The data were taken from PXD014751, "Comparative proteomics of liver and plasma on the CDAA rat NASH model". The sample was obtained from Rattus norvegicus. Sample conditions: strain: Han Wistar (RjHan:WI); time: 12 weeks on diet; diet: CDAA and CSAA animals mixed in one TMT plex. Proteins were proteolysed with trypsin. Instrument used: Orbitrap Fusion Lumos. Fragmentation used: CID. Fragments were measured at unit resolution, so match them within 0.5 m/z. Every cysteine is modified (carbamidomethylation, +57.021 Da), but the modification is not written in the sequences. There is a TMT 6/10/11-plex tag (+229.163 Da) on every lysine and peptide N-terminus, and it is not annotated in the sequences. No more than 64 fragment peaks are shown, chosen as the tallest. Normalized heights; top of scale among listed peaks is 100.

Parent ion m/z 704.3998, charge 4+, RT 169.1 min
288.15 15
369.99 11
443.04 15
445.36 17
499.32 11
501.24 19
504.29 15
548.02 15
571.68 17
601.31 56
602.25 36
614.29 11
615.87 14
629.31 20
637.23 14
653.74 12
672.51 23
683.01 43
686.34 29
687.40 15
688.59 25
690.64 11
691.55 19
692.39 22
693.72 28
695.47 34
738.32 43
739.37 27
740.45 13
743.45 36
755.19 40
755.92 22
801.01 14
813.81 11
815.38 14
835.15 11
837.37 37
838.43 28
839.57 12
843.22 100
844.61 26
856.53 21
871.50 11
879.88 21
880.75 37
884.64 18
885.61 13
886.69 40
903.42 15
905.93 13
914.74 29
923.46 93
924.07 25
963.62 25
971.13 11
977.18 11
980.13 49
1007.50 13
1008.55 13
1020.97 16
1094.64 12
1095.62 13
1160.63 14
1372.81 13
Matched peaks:
- 288.15: y(2)
- 445.36: y(5)^2
- 1160.63: y(7)
- 801.01: y(11)^2
- 844.61: y(12)^2
- 879.88: y(13)^2
- 923.46: y(14)^2
- 980.13: y(15)^2
- 691.55: y(16)^3
- 501.24: b(3)
- 629.31: b(4)
- 743.45: b(5)
- 856.53: b(6)
- 905.93: b(15)^2
- 963.62: b(16)^2
- 1020.97: b(17)^2
- 843.22: b(19)^3
Peptide matches:
1) ASLQNLLSASQAQLRDDKELR (prob. 0.99)
Molecular formula: C114[13C]8H210N34[15N]2O39
Monoisotopic mass: 2813.5765 Da
Precursor mass error: -2.3 ppm
Cleavages seen: 13 of 20
From protein: Fumarylacetoacetase (Fah, P25093)
Residues: 83-103
Organism: Rattus norvegicus
Precursor neutral mass: 2813.570 Da
Residues whose order the peaks leave open: A1-L3, Q11-L14, K18-E19, L20-R21